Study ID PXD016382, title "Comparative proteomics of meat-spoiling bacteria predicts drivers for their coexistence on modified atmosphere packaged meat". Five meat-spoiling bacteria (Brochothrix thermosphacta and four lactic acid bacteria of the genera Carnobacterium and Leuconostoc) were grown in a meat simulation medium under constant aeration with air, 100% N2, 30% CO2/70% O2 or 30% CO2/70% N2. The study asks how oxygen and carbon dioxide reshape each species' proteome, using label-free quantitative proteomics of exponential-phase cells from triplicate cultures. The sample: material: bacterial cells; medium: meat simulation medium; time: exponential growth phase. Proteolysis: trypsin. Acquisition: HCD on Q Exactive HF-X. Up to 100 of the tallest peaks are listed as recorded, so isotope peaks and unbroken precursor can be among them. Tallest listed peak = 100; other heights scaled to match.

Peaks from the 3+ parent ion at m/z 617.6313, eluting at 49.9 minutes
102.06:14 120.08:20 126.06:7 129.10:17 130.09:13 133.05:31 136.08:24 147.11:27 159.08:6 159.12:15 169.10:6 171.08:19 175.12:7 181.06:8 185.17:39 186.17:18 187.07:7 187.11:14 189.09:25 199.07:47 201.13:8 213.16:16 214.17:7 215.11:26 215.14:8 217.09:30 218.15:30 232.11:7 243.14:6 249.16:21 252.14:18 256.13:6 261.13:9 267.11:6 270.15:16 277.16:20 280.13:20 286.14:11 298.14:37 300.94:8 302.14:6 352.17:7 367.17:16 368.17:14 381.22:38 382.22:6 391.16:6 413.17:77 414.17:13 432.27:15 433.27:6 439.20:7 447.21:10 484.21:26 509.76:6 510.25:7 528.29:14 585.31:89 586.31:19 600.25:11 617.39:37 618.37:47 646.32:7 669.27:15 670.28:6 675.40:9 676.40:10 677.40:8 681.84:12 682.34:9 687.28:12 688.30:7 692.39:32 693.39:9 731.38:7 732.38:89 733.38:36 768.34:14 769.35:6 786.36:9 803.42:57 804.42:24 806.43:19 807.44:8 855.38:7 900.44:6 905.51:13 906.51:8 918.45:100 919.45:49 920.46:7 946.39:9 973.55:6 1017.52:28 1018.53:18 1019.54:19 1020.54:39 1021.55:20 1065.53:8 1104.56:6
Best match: EHDFASVC(+57.02)VNPYWVK [0.99]
Modified residues: carbamidomethylation on C8; Calculated monoisotopic mass: 1849.8458 Da; Precursor mass error: +14.2 ppm; Intensity explained: 19%; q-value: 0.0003; From protein: Deoxyribose-phosphate aldolase (deoC, A0A1D2K9D2); Organism: Brochothrix thermosphacta; Precursor neutral mass: 1849.872 Da
Identified fragments:
* 102.06 = a1
* 120.08 = immonium F
* 129.10 = y1-H2O
* 130.09 = y1-NH3
* 133.05 = immonium C(cam)
* 136.08 = immonium Y
* 147.11 = y1
* 267.11 = b2
* 432.27 = y3
* 433.27 = y3 M+1
* 600.25 = b5
* 669.27 = b6-H2O
* 670.28 = b6-H2O M+1
* 687.28 = b6
* 692.39 = y5
* 693.39 = y5 M+1
* 768.34 = b7-H2O
* 769.35 = b7-H2O M+1
* 786.36 = b7
* 806.43 = y6
* 807.44 = y6 M+1
* 905.51 = y7
* 906.51 = y7 M+1
* 946.39 = b8
* 1065.53 = y8
Further peaks fit a co-eluting peptide: ESVDAFGFYAK [z=2] - b2 217.09, y2 218.15, y3 381.22, y4 528.29, y5 585.31, y6 732.38, y7 803.42, y8 918.45, y9 1017.52